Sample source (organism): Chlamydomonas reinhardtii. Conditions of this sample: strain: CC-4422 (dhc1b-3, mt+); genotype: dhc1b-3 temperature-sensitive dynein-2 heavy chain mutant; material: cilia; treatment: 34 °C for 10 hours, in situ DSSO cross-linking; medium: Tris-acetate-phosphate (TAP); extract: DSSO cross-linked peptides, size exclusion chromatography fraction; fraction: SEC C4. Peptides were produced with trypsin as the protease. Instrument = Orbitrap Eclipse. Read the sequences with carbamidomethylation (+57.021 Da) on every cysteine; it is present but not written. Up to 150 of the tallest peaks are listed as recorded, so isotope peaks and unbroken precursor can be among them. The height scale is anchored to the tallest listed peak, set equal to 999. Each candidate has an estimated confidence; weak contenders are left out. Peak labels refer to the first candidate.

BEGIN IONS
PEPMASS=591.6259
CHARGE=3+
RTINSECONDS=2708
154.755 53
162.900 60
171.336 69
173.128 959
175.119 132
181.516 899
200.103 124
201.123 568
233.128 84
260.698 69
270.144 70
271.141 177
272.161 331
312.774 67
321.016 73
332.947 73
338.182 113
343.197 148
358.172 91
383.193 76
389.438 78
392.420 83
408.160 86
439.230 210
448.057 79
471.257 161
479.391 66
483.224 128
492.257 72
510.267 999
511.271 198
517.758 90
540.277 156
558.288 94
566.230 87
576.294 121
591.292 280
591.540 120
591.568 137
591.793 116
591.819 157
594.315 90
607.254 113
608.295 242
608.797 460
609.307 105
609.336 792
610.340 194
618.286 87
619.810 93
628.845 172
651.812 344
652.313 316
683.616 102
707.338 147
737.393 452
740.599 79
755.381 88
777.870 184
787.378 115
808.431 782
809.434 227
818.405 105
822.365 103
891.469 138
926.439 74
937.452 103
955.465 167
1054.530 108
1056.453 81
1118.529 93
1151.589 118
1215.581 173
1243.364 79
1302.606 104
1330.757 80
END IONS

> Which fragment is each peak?
y(1) 175.119 | y(2) 338.182 | y(3) 439.230 | y(4) 510.267 | y(5) 609.336 | y(6) 737.393 | y(7) 808.431 | y(8) 955.465 | y(9) 1118.529 | y(10) 1215.581 | y(10)++ 608.295 | y(11) 1302.606 | y(11)++ 651.812 | b(2) 201.123 | b(3) 272.161 | b(4) 343.197 | b(5) 471.257 | b(6) 558.288 | b(8) 818.405 | y(4)-H2O 492.257 | y(8)-CH4SO 891.469 | y(8)-H2O 937.452 | y(9)-CH4SO 1054.530 | y(10)-CH4SO 1151.589 | y(10)-CH4SO++ 576.294 | y(11)-CH4SO++ 619.810 | y(14)-H2O++ 777.870 | b(6)-H2O 540.277 | a(2) 173.128 | internal AQ 200.103 | internal AAQ 271.141 | internal AAQS 358.172 | internal PYM[+15.9949] 408.160 | internal PYM[+15.9949]AQ 607.254 | y(4) isotope 511.271 | y(5) isotope 610.340 | y(11)++ isotope 652.313 | y(7) isotope 809.434

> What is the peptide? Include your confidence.
SLAAQSPYM[+15.9949]AQVATYR (99%)

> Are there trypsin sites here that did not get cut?
None.

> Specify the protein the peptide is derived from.
Uncharacterized protein (CHLRE_01g015850v5, A8HPK6), residues 29 to 44.

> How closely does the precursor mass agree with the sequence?
-0.3 ppm, based on a calculated m/z of 591.6260.

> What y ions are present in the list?
y1, y2, y3, y4, y5, y6, y7, y8, y9, y10 and y11.